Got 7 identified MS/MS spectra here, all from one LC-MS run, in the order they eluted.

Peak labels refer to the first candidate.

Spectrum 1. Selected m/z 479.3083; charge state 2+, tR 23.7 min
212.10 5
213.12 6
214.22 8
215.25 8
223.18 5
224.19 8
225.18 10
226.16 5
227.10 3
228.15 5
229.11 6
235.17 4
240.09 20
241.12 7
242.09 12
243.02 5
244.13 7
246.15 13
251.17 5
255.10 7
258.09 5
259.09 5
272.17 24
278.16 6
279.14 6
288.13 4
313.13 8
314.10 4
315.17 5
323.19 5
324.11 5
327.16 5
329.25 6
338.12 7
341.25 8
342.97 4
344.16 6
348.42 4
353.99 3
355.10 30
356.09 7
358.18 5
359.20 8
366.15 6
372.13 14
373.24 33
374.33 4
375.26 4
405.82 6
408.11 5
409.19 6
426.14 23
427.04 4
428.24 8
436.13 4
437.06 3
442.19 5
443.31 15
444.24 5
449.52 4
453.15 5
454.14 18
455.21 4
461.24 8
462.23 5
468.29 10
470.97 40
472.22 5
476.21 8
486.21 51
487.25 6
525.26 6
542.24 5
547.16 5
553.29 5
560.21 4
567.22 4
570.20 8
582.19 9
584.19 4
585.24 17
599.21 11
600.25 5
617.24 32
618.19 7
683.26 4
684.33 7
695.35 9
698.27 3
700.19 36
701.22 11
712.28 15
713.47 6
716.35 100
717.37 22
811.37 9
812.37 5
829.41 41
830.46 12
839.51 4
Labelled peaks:
  246.15 y_2
  359.20 y_3
  560.21 y_5
  617.24 y_6
  716.35 y_7
  829.41 y_8
  242.09 b_2
  599.21 b_6
  712.28 b_7
  811.37 b_8
  542.24 y_5-H2O
  698.27 y_7-H2O
  225.18 b_2-NH3
  323.19 b_3-H2O
  324.11 b_3-NH3
  582.19 b_6-NH3
  695.35 b_7-NH3
  214.22 a_2
  313.13 a_3
  618.19 y_6 M+1
  713.47 b_7 M+1
  717.37 y_7 M+1
  830.46 y_8 M+1
Likeliest peptide: KIVGSNLVK
Reliability: 0.99
Chemical formula: C43H80N12O12; Share of listed intensity explained: 34%; Backbone bonds with an ion: 7 of 8; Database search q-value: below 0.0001

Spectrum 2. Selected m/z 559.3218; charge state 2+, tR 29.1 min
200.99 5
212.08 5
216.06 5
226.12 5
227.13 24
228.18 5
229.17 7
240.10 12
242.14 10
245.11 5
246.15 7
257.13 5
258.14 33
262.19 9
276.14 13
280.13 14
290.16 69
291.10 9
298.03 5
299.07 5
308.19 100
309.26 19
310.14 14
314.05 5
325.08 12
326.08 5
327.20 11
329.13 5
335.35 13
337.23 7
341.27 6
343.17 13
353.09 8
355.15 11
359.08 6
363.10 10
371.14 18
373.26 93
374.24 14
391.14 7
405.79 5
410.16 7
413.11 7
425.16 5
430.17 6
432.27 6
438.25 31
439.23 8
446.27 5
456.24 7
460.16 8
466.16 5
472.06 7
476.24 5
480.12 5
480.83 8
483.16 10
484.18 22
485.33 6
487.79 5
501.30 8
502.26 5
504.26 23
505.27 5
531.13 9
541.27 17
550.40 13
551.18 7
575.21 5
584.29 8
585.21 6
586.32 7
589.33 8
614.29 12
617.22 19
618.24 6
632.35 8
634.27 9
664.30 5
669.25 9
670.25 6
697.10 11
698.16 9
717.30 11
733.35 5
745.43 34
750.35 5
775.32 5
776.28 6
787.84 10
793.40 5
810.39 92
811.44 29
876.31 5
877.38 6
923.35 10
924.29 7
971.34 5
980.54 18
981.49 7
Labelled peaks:
  276.14 y_2
  373.26 y_3
  501.30 y_4
  614.29 y_5
  810.39 y_7
  980.54 y_9
  308.19 b_3
  504.26 b_5
  617.22 b_6
  745.43 b_7
  258.14 y_2-H2O
  355.15 y_3-H2O
  484.18 y_4-NH3
  793.40 y_7-NH3
  290.16 b_3-H2O
  280.13 a_3
  476.24 a_5
  589.33 a_6
  550.40 prec-H2O^2+
  374.24 y_3 M+1
  485.33 y_4-NH3 M+1
  505.27 b_5 M+1
  618.24 b_6 M+1
  811.44 y_7 M+1
  981.49 y_9 M+1
Likeliest peptide: HGIPVLQPEK
Reliability: 0.99
Chemical formula: C51H84N14O14; Share of listed intensity explained: 52%; Backbone bonds with an ion: 6 of 9; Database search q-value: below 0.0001

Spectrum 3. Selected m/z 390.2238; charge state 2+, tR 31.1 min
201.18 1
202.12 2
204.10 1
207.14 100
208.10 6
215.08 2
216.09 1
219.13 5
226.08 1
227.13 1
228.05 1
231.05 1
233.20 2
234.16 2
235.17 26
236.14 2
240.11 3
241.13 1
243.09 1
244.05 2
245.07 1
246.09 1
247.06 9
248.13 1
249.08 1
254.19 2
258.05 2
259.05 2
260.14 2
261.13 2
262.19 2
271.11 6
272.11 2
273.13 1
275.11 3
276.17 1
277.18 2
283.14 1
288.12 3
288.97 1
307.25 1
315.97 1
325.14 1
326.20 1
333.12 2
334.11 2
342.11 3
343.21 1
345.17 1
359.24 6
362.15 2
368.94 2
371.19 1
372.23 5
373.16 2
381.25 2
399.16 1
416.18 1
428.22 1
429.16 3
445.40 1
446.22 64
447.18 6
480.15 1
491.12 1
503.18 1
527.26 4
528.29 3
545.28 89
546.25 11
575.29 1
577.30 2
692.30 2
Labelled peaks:
  288.12 y_2
  359.24 y_3
  446.22 y_4
  545.28 y_5
  692.30 y_6
  235.17 b_2
  334.11 b_3
  271.11 y_2-NH3
  342.11 y_3-NH3
  429.16 y_4-NH3
  527.26 y_5-H2O
  207.14 a_2
  447.18 y_4 M+1
  546.25 y_5 M+1
Likeliest peptide: SFVSAIR
Reliability: 0.98
Chemical formula: C35H58N10O10; Share of listed intensity explained: 75%; Backbone bonds with an ion: 5 of 6; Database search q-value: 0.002

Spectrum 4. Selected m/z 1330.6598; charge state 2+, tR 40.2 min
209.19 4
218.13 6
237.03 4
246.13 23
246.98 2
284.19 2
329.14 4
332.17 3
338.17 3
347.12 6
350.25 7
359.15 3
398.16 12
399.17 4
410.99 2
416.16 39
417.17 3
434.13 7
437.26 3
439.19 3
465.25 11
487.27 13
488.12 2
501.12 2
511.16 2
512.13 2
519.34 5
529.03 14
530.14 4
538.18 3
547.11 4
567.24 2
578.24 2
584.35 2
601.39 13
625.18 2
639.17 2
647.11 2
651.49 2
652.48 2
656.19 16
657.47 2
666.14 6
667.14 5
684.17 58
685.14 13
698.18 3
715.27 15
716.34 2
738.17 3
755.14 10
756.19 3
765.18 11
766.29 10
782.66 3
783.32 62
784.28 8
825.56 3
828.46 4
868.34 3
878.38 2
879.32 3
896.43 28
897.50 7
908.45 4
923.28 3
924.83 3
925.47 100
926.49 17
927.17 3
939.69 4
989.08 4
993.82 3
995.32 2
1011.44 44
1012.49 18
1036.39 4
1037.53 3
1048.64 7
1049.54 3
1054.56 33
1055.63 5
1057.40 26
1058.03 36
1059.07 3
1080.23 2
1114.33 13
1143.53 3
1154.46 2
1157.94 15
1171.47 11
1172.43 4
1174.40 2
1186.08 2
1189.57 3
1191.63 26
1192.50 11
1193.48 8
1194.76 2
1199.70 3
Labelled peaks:
  359.15 y_3
  487.27 y_5
  601.39 y_6
  715.27 y_7
  828.46 y_8
  925.47 y_9
  1054.56 y_10
  1191.63 y_11
  1058.03 y_19^2+
  347.12 b_3
  434.13 b_4
  684.17 b_6
  783.32 b_7
  896.43 b_8
  1011.44 b_9
  1171.47 b_10
  398.16 y_4-H2O
  584.35 y_6-NH3
  908.45 y_9-NH3
  329.14 b_3-H2O
  878.38 b_8-H2O
  879.32 b_8-NH3
  1154.46 b_10-NH3
  218.13 a_2
  656.19 a_6
  1143.53 a_10
  246.13 y_2 or b_2
  416.16 y_4 or b_4-H2O
  488.12 y_5 M+1
  685.14 b_6 M+1
  716.34 y_7 M+1
  784.28 b_7 M+1
  897.50 b_8 M+1
  926.49 y_9 M+1
  1012.49 b_9 M+1
  1055.63 y_10 M+1
  1172.43 b_10 M+1
  1192.50 y_11 M+1
Likeliest peptide: NMTSIHVIDC[Carbamidomethyl]IGQHEPINNAGIAR
Reliability: 0.99
Chemical formula: C111H182N36O36S2; Share of listed intensity explained: 71%; Backbone bonds with an ion: 16 of 23; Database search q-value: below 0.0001

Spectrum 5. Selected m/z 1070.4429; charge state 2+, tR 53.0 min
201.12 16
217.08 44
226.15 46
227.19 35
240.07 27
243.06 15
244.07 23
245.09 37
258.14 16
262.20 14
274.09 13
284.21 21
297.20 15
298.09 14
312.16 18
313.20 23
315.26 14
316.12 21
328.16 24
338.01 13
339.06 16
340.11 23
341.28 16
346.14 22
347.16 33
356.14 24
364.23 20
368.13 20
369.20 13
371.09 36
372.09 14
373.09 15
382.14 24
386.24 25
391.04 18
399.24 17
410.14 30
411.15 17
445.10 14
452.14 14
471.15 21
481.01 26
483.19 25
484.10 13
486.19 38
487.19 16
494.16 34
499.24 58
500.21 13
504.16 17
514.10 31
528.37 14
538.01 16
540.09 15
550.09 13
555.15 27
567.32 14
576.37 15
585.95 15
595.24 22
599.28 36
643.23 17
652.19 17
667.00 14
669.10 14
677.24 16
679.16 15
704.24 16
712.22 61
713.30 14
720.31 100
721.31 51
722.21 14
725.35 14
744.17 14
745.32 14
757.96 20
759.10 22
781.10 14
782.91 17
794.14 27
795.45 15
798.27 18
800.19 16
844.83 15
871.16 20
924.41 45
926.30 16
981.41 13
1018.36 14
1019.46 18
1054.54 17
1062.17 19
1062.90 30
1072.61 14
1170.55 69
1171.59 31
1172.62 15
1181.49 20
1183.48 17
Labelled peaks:
  262.20 y_2
  399.24 y_3
  528.37 y_4
  643.23 y_5
  1018.36 y_8
  1181.49 y_9
  312.16 b_3
  555.15 b_5
  652.19 b_6
  382.14 y_3-NH3
  284.21 a_3
Likeliest peptide: [Gln->pyro-Glu]-QAEQDPFC[Carbamidomethyl]YFIDDEHSR
Reliability: 0.90
Chemical formula: C93H126N24O33S; Share of listed intensity explained: 9%; Backbone bonds with an ion: 9 of 16; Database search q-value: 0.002

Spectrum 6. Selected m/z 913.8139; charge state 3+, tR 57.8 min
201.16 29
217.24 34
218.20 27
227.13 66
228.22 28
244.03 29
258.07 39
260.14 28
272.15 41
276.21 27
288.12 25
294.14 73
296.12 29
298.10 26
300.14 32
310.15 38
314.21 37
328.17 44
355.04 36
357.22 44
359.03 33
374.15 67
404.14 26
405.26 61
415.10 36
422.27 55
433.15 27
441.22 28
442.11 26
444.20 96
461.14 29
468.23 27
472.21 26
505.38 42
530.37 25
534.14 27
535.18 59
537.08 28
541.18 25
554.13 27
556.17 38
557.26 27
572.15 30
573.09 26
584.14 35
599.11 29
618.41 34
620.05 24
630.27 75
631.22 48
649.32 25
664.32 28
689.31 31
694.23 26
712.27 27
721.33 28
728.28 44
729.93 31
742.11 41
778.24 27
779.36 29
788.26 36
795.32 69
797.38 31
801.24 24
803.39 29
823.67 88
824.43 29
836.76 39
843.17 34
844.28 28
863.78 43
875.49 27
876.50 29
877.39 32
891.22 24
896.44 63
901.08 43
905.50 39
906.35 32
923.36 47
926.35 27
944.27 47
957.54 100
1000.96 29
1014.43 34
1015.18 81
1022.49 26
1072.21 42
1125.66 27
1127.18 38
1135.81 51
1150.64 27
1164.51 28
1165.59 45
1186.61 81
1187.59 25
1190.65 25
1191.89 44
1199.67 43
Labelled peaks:
  260.14 y_2
  374.15 y_3
  505.38 y_4
  618.41 y_5
  689.31 y_6
  788.26 y_7
  836.76 y_15^2+
  1014.43 y_18^2+
  1135.81 y_20^2+
  1186.61 y_21^2+
  823.67 y_22^3+
  272.15 b_3
  712.27 b_7 or b_13^2+
  875.49 y_8 or b_16^2+
Likeliest peptide: TGLPTELDLQEPERVADSVALMNLK
Reliability: 0.99
Chemical formula: C118H199N31O41S; Share of listed intensity explained: 16%; Backbone bonds with an ion: 11 of 24; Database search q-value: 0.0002

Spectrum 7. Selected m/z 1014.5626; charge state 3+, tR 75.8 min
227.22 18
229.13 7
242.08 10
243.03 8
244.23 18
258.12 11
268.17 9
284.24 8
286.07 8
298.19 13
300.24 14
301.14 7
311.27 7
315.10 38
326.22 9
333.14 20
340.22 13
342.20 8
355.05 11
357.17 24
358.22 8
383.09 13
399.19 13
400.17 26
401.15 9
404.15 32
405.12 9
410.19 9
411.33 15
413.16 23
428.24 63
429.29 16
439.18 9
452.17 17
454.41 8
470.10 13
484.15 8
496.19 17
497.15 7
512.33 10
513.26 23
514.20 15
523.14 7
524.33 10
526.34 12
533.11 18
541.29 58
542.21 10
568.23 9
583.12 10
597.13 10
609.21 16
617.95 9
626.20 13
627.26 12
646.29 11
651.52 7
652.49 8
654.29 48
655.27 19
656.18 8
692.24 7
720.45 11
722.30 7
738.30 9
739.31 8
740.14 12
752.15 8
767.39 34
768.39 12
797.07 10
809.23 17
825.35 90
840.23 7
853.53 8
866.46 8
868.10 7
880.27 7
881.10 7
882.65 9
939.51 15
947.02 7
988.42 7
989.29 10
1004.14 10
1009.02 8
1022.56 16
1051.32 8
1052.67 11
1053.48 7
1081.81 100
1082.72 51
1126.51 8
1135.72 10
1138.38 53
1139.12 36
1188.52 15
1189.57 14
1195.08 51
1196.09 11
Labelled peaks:
  333.14 y_3
  404.15 y_4
  533.11 y_5
  646.29 y_6
  809.23 y_7
  526.34 y_9^2+
  1188.52 y_10
  651.52 y_11^2+
  825.35 y_14^2+
  882.65 y_15^2+
  988.42 y_17^2+
  1081.81 y_19^2+
  1138.38 y_20^2+
  1195.08 y_21^2+
  242.08 b_3
  357.17 b_4
  428.24 b_5
  541.29 b_6
  654.29 b_7
  767.39 b_8
  258.12 y_2-H2O
  315.10 y_3-H2O
  410.19 b_5-H2O
  523.14 b_6-H2O
  400.17 a_5
  513.26 a_6
  358.22 b_4 M+1
  405.12 y_4 M+1
  429.29 b_5 M+1
  542.21 b_6 M+1
  655.27 b_7 M+1
  768.39 b_8 M+1
  1189.57 y_10 M+1
Likeliest peptide: IGADAILLIGEVLDPLHLHELYLEAGEK
Reliability: 0.99
Chemical formula: C140H225N33O42; Share of listed intensity explained: 54%; Backbone bonds with an ion: 18 of 27; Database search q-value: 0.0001

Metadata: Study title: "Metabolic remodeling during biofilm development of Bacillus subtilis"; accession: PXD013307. In terms of species, the sample is from Bacillus subtilis subsp. subtilis NCIB 3610 = ATCC 6051 = DSM 10. Conditions of this sample: strain: NCIB 3610; material: pellicle biofilm cells; time: 28 h. Cleavage enzyme: trypsin. Peptide fragmentation: HCD. Fragments were measured at unit resolution, so match them within 0.5 m/z.